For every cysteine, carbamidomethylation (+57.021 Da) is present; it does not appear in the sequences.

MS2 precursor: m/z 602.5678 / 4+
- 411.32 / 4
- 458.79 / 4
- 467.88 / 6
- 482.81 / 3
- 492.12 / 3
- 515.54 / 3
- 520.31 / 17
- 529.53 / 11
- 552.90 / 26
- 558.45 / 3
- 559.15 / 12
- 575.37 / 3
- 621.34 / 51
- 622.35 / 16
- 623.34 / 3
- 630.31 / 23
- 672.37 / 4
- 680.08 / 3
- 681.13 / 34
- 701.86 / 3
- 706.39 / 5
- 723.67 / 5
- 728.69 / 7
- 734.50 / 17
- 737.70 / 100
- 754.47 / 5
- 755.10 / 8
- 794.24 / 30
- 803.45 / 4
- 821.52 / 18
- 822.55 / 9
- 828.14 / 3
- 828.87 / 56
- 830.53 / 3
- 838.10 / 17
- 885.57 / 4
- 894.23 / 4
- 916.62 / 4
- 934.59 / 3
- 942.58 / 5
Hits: {"TSSQKNSDKVVDAILSITCNVK": "fairly confident"}
PTMs: only the fixed ones | Precursor mass error: -0.1 ppm | Share of listed intensity explained: 61% | Bond coverage: 6 of 21 | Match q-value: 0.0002 | Source protein: V-type proton ATPase subunit G (vma10, O74174) | Position in protein: 87-108 | Species: Schizosaccharomyces pombe | Measured neutral mass: 2406.242 Da
Peak labels:
520.31: y4
621.34: y5
734.50: y6
821.52: y7
934.59: y8
681.13: b13++
737.70: b14++
794.24: b15++
894.23: b17++
630.31: b18+++
803.45: y7-H2O
916.62: y8-H2O
622.35: y5 13C
822.55: y7 13C

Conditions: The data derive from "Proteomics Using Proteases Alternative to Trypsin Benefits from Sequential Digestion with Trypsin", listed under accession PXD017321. organism=Schizosaccharomyces pombe OY26. The sample: strain: oy26; material: whole cell lysate; extract: in-gel digest with GluC. Cleavage enzyme: Glu-C. How were the spectra acquired? On LTQ Orbitrap Elite, using CID. Fragment m/z values are accurate only to about 0.5.